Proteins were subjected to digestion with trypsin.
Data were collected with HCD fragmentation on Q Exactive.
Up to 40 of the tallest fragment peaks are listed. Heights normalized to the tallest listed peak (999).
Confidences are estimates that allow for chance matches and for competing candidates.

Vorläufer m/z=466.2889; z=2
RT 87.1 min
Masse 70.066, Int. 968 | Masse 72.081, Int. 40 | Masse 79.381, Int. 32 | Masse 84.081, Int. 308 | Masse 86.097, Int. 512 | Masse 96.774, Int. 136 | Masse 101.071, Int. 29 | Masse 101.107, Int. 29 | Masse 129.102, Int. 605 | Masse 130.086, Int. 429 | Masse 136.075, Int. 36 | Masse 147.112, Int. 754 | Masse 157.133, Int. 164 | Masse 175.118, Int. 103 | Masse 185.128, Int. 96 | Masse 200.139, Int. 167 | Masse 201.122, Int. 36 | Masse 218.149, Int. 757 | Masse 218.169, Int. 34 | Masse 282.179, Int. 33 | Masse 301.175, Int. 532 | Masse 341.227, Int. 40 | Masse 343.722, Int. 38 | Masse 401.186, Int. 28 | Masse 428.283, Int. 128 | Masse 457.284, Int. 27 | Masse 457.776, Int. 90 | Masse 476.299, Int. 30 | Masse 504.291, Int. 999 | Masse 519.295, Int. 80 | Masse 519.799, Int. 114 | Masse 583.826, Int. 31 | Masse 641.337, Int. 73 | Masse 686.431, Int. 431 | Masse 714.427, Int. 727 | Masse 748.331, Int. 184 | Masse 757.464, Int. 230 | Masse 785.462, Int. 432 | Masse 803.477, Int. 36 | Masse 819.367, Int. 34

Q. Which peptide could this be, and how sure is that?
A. RLAYPIAK
Estimated confidence: secure

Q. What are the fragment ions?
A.
- 504.291: b_4
- 70.066: Imm-P
- 218.149: y_2
- 147.112: y_1
- 714.427: b_6
- 129.102: y_1-H2O
- 301.175: b_5^2+
- 86.097: Imm-L/I
- 785.462: b_7
- 686.431: a_6
- 130.086: y_1-NH3
- 84.081: Imm-K-NH3
- 757.464: a_7
- 200.139: y_2-H2O
- 157.133: LA-CO internal
- 428.283: y_4
- 185.128: LA internal
- 457.776: precursor-NH3^2+
- 341.227: b_3
- 201.122: y_2-NH3
- 136.075: Imm-Y
- 282.179: PIA internal
- 476.299: a_4
- 101.107: Imm-K
- 457.284: precursor-H2O^2+

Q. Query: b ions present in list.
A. b3, b4, b5, b6 and b7.